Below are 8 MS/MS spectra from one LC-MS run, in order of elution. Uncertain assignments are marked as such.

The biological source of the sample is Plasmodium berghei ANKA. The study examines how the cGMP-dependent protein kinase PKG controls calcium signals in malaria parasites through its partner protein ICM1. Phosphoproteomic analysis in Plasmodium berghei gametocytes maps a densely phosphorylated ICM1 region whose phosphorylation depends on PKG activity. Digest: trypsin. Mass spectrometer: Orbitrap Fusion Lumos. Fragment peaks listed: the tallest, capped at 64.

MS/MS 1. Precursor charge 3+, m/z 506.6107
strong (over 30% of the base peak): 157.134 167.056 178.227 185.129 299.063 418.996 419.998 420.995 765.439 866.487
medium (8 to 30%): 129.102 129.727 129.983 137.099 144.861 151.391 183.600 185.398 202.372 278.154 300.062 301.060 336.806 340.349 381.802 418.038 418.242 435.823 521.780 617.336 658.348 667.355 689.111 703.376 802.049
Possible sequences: unknown

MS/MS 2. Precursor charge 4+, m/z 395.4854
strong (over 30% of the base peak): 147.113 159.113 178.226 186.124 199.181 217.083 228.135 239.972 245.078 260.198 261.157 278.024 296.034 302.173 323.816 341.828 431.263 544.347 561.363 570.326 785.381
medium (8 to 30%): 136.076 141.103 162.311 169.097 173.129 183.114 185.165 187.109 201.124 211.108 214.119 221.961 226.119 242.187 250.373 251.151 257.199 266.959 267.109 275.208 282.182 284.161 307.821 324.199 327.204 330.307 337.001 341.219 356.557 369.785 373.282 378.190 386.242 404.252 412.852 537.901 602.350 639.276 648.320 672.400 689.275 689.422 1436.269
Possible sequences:
1) IINVILKHEDEKK, 90%
2) INIVILKHEDEKK, 5%
The order of two neighbouring residues is in doubt.
Interpreted peaks for the leading candidate: 785.381 y6 | 147.113 y1 | 199.181 a2 | 570.326 y9++ | 341.219 b3 | 648.320 y5 | 404.252 y3 | 386.242 y3-H2O | 275.208 y2 | 257.199 y2-H2O

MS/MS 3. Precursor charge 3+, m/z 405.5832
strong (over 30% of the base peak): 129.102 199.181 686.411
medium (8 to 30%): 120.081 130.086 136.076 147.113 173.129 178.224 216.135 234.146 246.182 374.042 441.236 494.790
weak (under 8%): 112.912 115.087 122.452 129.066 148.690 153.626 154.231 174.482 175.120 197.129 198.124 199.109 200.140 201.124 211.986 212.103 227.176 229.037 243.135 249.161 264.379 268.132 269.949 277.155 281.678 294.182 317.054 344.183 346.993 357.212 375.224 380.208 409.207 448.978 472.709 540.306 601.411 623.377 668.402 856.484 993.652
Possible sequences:
1) ILSSKPTIEVK, 95%
Interpreted peaks: 129.102 y1-H2O | 686.411 y6 | 199.181 a2 | 147.113 y1 | 441.236 internal-PTIE | 246.182 y2 | 494.790 y9++ | 130.086 y1-NH3 | 540.306 internal-PTIEV | 375.224 y3 | 668.402 y6-H2O | 227.176 b2 | 357.212 y3-H2O | 344.183 internal-TIE

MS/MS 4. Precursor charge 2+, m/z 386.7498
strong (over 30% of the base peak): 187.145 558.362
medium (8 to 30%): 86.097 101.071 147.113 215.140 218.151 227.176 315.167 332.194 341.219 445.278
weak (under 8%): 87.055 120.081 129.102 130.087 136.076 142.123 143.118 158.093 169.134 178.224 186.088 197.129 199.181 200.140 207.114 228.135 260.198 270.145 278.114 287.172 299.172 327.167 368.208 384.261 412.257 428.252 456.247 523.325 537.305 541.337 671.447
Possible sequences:
1) TLLLNAK, 98%
Interpreted peaks: 187.145 a2 | 558.362 y5 | 332.194 y3 | 86.097 immonium L/I | 445.278 y4 | 215.140 b2 | 218.151 y2 | 341.219 internal-LLN | 227.176 internal-LL | 315.167 y3-NH3 | 147.113 y1 | 199.181 internal-LL-CO | 129.102 y1-H2O | 228.135 internal-LN | 671.447 y6 | 412.257 internal-LLNA | 299.172 internal-LNA | 158.093 internal-NA-CO | 428.252 y4-NH3 | 130.087 y1-NH3 | 186.088 internal-NA | 87.055 immonium N | 200.140 y2-H2O | 541.337 y5-NH3 | 197.129 b2-H2O

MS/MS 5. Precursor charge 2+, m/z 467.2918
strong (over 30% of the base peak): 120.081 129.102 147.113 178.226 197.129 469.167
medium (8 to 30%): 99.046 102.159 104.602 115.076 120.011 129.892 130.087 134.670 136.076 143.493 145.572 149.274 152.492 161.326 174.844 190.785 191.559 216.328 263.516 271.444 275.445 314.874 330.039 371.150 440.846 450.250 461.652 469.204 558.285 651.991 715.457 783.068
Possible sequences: no confident match

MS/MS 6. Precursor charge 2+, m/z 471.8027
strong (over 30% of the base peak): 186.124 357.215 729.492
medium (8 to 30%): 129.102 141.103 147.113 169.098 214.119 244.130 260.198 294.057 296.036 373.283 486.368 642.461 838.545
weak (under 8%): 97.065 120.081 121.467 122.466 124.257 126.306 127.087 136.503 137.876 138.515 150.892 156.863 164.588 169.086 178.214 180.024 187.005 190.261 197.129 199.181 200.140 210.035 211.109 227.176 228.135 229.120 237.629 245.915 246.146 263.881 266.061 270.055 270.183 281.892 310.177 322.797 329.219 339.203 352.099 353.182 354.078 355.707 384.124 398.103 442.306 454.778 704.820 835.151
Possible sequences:
1) NVSGVLILK, 90%
Interpreted peaks: 186.124 a2 | 729.492 y7 | 357.215 internal-SGVL | 214.119 b2 | 244.130 internal-VSG | 260.198 y2 | 147.113 y1 | 642.461 y6 | 373.283 y3 | 129.102 y1-H2O | 486.368 y4 | 227.176 internal-LI | 199.181 internal-LI-CO | 270.183 internal-GVL

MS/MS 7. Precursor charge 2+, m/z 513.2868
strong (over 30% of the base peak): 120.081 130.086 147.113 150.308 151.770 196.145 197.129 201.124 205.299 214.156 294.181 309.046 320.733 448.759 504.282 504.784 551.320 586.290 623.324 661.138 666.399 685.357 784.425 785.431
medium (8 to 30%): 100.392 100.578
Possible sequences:
1) QIVVEYFK, 90%
Interpreted peaks: 685.357 y5 | 551.320 b5-H2O | 147.113 y1 | 586.290 y4 | 784.425 y6 | 214.156 a2 | 294.181 y2 | 120.081 immonium F | 504.784 precursor-H2O++ 13C | 504.282 precursor-H2O++ | 130.086 y1-NH3

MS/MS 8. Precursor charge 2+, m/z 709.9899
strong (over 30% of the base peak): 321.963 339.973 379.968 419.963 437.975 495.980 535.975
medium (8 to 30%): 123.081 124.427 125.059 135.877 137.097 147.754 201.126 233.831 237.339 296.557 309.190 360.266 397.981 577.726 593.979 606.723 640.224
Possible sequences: unassigned